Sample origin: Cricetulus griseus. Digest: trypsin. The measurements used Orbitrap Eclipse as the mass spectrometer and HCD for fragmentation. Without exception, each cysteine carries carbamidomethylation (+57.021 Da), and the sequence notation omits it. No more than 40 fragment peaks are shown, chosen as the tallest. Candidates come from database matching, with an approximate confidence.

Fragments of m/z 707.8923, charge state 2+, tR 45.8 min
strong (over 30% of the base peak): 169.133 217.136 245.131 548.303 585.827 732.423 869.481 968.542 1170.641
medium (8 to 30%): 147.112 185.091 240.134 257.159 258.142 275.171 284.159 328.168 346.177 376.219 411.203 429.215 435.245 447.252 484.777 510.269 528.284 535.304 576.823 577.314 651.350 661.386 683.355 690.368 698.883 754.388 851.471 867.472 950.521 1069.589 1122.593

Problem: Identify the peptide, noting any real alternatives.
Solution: LMTTVHAITATQK
Chance of being right: 0.99
Could also be: n/a

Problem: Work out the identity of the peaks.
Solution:
y1 147.11
a2 217.14
b2 245.13
y2-H2O 257.16
y2-NH3 258.14
y2 275.17
b3-H2O 328.17
b3 346.18
y3 376.22
b4-H2O 429.22
y8(2+) 435.25
y4 447.25
y9(2+) 484.78
b5-H2O 528.28
y10(2+) 535.30
y5 548.30
y11-H2O(2+) 576.82
y11-NH3(2+) 577.31
y11(2+) 585.83
y12(2+) 651.35
y6 661.39
b6 683.36
parent-H2O(2+) 698.88
y7 732.42
b7 754.39
y8-H2O 851.47
b8 867.47
y8 869.48
b9-H2O 950.52
y10 1069.59
b11-H2O 1122.59
y11 1170.64

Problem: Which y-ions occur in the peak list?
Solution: y1, y2, y3, y4, y5, y6, y7, y8, y9, y10, y11 and y12.

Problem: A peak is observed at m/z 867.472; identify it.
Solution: m/z 867.472 is due to b8, that is, the first 8 residues (LMTTVHAI), charge 1+.

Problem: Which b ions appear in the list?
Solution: b2, b3, b6, b7 and b8.